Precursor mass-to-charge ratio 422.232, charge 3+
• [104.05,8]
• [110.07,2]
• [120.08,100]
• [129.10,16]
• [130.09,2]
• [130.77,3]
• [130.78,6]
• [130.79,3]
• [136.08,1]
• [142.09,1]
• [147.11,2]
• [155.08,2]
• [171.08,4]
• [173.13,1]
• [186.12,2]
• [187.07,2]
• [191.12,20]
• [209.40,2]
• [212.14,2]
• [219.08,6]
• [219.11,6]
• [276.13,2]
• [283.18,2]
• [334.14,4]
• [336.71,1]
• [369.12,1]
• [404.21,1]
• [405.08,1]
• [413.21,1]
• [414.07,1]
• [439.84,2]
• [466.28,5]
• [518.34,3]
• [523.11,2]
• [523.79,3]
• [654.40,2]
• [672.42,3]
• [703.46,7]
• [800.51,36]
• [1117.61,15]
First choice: FADMPGKSRKK, confident, 99%
PTMs: none
Molecular formula: C55H93N17O15S
Backbone bonds with an ion: 7 of 10
Source protein: WW domain-binding protein 11 (WBP11, Q9Y2W2)
Annotated peaks: imm. M (104.05), imm. F (120.08), y1-H2O (129.10), y1-NH3 (130.09), y1 (147.11), internal PG (155.08), internal GK (186.12), internal AD (187.07), a2 (191.12), b2 (219.11), internal PGK (283.18), b3 (334.14), y8(2+) (466.28), y4 (518.34), y9(2+) (523.79), internal PGKSRK (654.40), y6 (703.46), y7 (800.51), y10 (1117.61)

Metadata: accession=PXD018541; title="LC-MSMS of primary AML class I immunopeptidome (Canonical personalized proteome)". The sample comes from Homo sapiens. Conditions of this sample: material: leukemic blasts; clinical group: acute myeloid leukemia; extract: MHC class I peptides. Proteolytic digestion was not part of the sample preparation. Acquisition instrument: Q Exactive HF.